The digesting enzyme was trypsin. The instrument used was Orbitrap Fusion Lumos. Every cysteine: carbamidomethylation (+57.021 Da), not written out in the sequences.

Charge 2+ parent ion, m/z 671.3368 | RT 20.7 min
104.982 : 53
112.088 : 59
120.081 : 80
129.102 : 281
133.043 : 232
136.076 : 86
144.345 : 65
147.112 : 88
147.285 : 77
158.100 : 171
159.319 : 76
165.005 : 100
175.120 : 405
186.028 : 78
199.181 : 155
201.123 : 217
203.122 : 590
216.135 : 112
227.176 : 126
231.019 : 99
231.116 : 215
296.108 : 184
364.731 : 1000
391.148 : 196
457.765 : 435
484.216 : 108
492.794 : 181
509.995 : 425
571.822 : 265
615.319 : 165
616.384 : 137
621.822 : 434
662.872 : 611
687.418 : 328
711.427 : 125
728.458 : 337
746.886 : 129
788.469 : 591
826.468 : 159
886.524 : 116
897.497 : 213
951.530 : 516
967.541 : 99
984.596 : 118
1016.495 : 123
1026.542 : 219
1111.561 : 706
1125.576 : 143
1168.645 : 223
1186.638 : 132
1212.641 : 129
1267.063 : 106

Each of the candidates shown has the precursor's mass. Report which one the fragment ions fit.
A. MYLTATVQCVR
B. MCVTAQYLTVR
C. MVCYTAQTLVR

Answer: C (MVCYTAQTLVR). Count of matched b and y ions: 1 for A, 3 for B and 8 for C.

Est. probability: 99%
Marked peaks:
immonium R-NH3: 112.088
immonium C(cam): 133.043
immonium Y: 136.076
y1: 175.120
a2: 203.122
b2: 231.116
b3: 391.148
y5: 616.384
y6: 687.418
y7: 788.469
y8: 951.530
y9: 1111.561